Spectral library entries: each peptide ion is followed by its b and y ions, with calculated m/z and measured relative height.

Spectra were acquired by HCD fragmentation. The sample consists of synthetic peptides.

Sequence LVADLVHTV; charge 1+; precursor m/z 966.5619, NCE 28
213.160  7 [b2]
219.134  4 [y2]
356.193  100 [y3]
399.224  29 [b4]
455.261  12 [y4]
512.308  37 [b5]
568.345  12 [y5]
611.376  27 [b6]
683.372  7 [y6]
748.435  59 [b7]
754.409  8 [y7]
849.483  52 [b8]

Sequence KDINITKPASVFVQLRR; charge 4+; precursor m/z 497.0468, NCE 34
175.119  10 [y1]
222.656  1 [y3^2+]
244.129  2 [b2]
286.685  1 [y4^2+]
331.220  1 [y2]
336.219  1 [y5^2+]
357.213  3 [b3]
391.568  19 [y10^3+]
409.753  3 [y6^2+]
434.266  1 [y11^3+]
444.304  1 [y3]
455.771  1 [b8^2+]
459.288  2 [y7^2+]
467.949  1 [y12^3+]
471.256  3 [b4]
502.804  17 [y8^2+]
505.644  1 [y13^3+]
534.806  1 [b10^2+]
538.322  23 [y9^2+]
543.658  4 [y14^3+]
552.322  1 [b15^3+]
572.363  1 [y4]
581.353  2 [y15^3+]
584.340  6 [b5]
586.849  100 [y10^2+]
619.695  5 [y16^3+]
650.896  9 [y11^2+]
671.431  1 [y5]
685.388  4 [b6]
701.420  11 [y12^2+]
757.962  3 [y13^2+]
813.483  1 [b7]
814.983  3 [y14^2+]
818.500  1 [y6]
1004.600  1 [y8]
1172.690  1 [y10]

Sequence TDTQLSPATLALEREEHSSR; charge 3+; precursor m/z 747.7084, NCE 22
217.082  10 [b2]
318.130  6 [b3]
446.188  10 [b4]
559.272  20 [b5]
646.304  13 [b6]
714.365  5 [y12^2+]
798.410  56 [y14^2+]
841.926  100 [y15^2+]
898.469  49 [y16^2+]
962.498  16 [y17^2+]
1013.022  12 [y18^2+]
1070.535  3 [y19^2+]

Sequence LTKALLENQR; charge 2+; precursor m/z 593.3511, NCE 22
175.119  17 [y1]
215.139  14 [b2]
343.234  13 [b3]
414.271  22 [b4]
417.220  22 [y3]
486.285  100 [y8^2+]
527.355  19 [b5]
536.809  17 [y9^2+]
546.263  25 [y4]
640.439  18 [b6]
659.347  40 [y5]
769.482  14 [b7]
772.431  33 [y6]
843.468  51 [y7]
971.563  9 [y8]

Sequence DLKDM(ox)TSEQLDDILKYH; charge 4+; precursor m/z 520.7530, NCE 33
156.077  100 [y1]
229.118  13 [b2]
280.663  3 [y4^2+]
319.140  20 [y2]
337.205  4 [y5^2+]
360.665  3 [b6^2+]
394.719  5 [y6^2+]
447.235  15 [y3]
452.232  10 [y7^2+]
454.230  2 [y11^3+]
472.240  5 [b4]
508.774  12 [y8^2+]
560.319  25 [y4]
572.803  7 [y9^2+]
619.276  7 [b5]
637.325  6 [y10^2+]
673.403  5 [y5]
680.841  2 [y11^2+]
731.365  16 [y12^2+]
788.430  7 [y6]
903.457  12 [y7]
1016.541  5 [y8]

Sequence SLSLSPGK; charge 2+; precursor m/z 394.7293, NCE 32
147.113  8 [y1]
201.123  27 [b2]
204.134  16 [y2]
288.155  9 [b3]
301.187  100 [y3]
388.219  40 [y4]
501.303  6 [y5]
588.335  52 [y6]
701.419  1 [y7]

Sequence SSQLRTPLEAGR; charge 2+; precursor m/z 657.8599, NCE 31
175.071  9 [b2]
175.119  50 [y1]
232.140  6 [y2]
303.130  15 [b3]
303.178  100 [y3]
385.711  3 [b7^2+]
416.214  8 [b4]
432.220  7 [y4]
450.257  7 [y8^2+]
542.293  6 [b10^2+]
545.304  10 [y5]
570.828  6 [y10^2+]
572.315  26 [b5]
614.344  5 [y11^2+]
642.357  75 [y6]
673.363  17 [b6]
743.405  54 [y7]
883.500  25 [b8]
1012.542  82 [b9]
1083.579  13 [b10]
1140.601  25 [b11]

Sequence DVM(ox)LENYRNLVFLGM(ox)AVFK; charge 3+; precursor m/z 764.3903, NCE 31
147.113  12 [y1]
197.128  2 [y3^2+]
215.103  31 [b2]
294.181  36 [y2]
362.138  75 [b3]
391.217  5 [y7^2+]
393.250  11 [y3]
464.287  12 [y4]
464.752  6 [y8^2+]
475.222  11 [b4]
519.240  8 [b8^2+]
576.261  30 [b9^2+]
604.265  4 [b5]
611.322  8 [y5]
632.803  40 [b10^2+]
668.344  83 [y6]
682.337  7 [b11^2+]
705.900  6 [y12^2+]
781.428  45 [y7]
787.432  8 [y13^2+]
840.924  2 [b14^2+]
844.453  24 [y14^2+]
908.974  41 [y15^2+]
928.496  100 [y8]
965.516  49 [y16^2+]
1027.564  21 [y9]
1037.472  6 [b8]
1039.034  32 [y17^2+]
1151.515  31 [b9]
1254.692  2 [y11]
1264.599  19 [b10]
1363.667  14 [b11]
1510.736  5 [b12]

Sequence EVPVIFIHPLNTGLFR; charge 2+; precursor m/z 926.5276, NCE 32
175.119  4 [y1]
229.118  9 [b2]
322.187  1 [y2]
326.171  10 [b3]
425.239  9 [b4]
435.271  1 [y3]
459.264  2 [y8^2+]
492.293  2 [y4]
527.793  10 [y9^2+]
538.324  9 [b5]
584.335  1 [y10^2+]
593.341  3 [y5]
630.361  1 [b11^2+]
657.870  7 [y11^2+]
685.392  10 [b6]
714.411  10 [y12^2+]
763.946  1 [y13^2+]
798.476  4 [b7]
812.472  35 [y14^2+]
820.468  4 [y7]
862.006  1 [y15^2+]
917.520  100 [y8]
935.535  4 [b8]
1054.579  65 [y9]
1167.663  23 [y10]
1314.732  30 [y11]
1427.816  10 [y12]
1526.884  3 [y13]
1623.937  5 [y14]
1677.936  1 [b15]

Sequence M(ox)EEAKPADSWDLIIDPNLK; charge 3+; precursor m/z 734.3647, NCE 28
147.113  3 [y1]
260.197  3 [y2]
277.085  13 [b2]
350.205  1 [y6^2+]
374.240  2 [y3]
406.128  11 [b3]
406.747  2 [y7^2+]
444.692  1 [b8^2+]
463.289  1 [y8^2+]
471.293  82 [y4]
477.165  10 [b4]
488.208  3 [b9^2+]
581.248  4 [b10^2+]
586.320  27 [y5]
605.260  5 [b5]
638.761  100 [b11^2+]
695.303  19 [b12^2+]
699.404  86 [y6]
702.313  1 [b6]
751.845  2 [b13^2+]
773.350  2 [b7]
798.917  1 [y14^2+]
812.488  51 [y7]
862.965  1 [y15^2+]
888.377  6 [b8]
898.483  2 [y16^2+]
925.572  21 [y8]
963.004  3 [y17^2+]
971.449  1 [b17^2+]
975.409  10 [b9]
1027.526  1 [y18^2+]
1027.991  1 [b18^2+]
1040.599  18 [y9]
1161.488  2 [b10]
1226.678  1 [y10]
1276.515  17 [b11]
1313.710  1 [y11]
1389.599  8 [b12]
1502.683  1 [b13]
1596.827  1 [y14]

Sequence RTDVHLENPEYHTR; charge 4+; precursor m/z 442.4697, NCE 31
175.119  8 [y1]
207.116  14 [y3^2+]
258.156  2 [b2]
276.167  18 [y2]
288.648  16 [y4^2+]
305.159  26 [b5^2+]
361.701  8 [b6^2+]
373.183  58 [b3]
401.696  20 [y6^2+]
413.226  35 [y3]
426.222  22 [b7^2+]
432.542  10 [y10^3+]
458.717  6 [y7^2+]
465.565  8 [y11^3+]
472.251  31 [b4]
483.244  100 [b8^2+]
497.904  1 [b12^3+]
523.239  3 [y8^2+]
531.770  7 [b9^2+]
576.289  52 [y4]
579.781  5 [y9^2+]
596.291  10 [b10^2+]
609.310  19 [b5]
648.310  2 [y10^2+]
677.823  1 [b11^2+]
705.331  8 [y5]
722.394  3 [b6]
802.384  13 [y6]
851.437  3 [b7]
916.427  4 [y7]
965.480  5 [b8]
1045.470  1 [y8]

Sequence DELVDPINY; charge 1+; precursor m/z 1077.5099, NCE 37
182.081  5 [y1]
245.077  100 [b2]
296.124  20 [y2]
358.161  29 [b3]
409.208  2 [y3]
457.229  2 [b4]
506.261  5 [y4]
572.256  1 [b5]
621.288  1 [y5]
669.309  1 [b6]
782.393  1 [b7]

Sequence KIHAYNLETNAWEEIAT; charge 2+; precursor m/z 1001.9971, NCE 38
120.066  21 [y1]
191.103  30 [y2]
242.186  39 [b2]
379.245  57 [b3]
450.282  45 [b4]
485.261  47 [b8^2+]
535.785  34 [b9^2+]
592.807  44 [b10^2+]
613.346  47 [b5]
628.325  96 [b11^2+]
721.365  23 [b12^2+]
727.389  46 [b6]
785.886  27 [b13^2+]
840.473  58 [b7]
850.407  11 [b14^2+]
969.515  65 [b8]
1070.563  27 [b9]
1184.606  32 [b10]
1255.643  100 [b11]

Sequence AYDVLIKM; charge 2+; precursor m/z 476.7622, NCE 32
150.058  13 [y1]
235.108  32 [b2]
278.153  100 [y2]
350.135  50 [b3]
391.237  27 [y3]
449.203  9 [b4]
504.321  19 [y4]
562.287  5 [b5]
603.390  17 [y5]
718.417  42 [y6]
881.480  6 [y7]